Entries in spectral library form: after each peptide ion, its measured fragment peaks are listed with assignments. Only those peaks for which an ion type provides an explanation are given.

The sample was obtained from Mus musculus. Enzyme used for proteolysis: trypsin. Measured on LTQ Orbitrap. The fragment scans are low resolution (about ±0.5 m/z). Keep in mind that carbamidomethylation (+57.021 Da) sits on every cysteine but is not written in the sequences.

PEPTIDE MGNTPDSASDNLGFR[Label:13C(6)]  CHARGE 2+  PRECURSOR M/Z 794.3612
385.37 : 7 <y3>; 498.44 : 5 <y4>; 592.93 : 10 <y11^2>; 612.50 : 14 <y5>
616.45 : 4 <b6>; 643.47 : 6 <y12^2>; 685.41 : 6 <b7-H2O>; 703.44 : 8 <b7>
727.39 : 6 <y6>; 756.39 : 4 <b8-H2O>; 757.42 : 9 <b8-NH3>; 785.58 : 44 <precursor-H2O^2>
814.56 : 16 <y7>; 885.62 : 8 <y8>; 972.65 : 19 <y9>; 976.48 : 5 <b10>
1166.75 : 7 <y11-H2O>; 1184.72 : 100 <y11>
Confidence in the match: secure

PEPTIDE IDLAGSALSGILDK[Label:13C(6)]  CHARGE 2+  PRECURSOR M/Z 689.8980
268.25 : 7 <y2>; 381.45 : 12 <y3>; 385.33 : 7 <a4>; 413.43 : 13 <b4>
551.40 : 52 <y5>; 575.89 : 20 <y12^2>; 620.58 : 7 <y6-H2O>; 628.51 : 18 <b7>
638.57 : 34 <y6>; 681.01 : 42 <precursor-H2O^2>; 723.44 : 8 <b8-H2O>; 741.55 : 18 <b8>
751.66 : 46 <y7>; 810.70 : 12 <b9-H2O>; 822.66 : 32 <y8>; 909.66 : 25 <y9>
966.68 : 100 <y10>; 998.45 : 17 <b11>; 1037.53 : 26 <y11>; 1111.56 : 12 <b12>
1150.69 : 19 <y12>
Confidence in the match: secure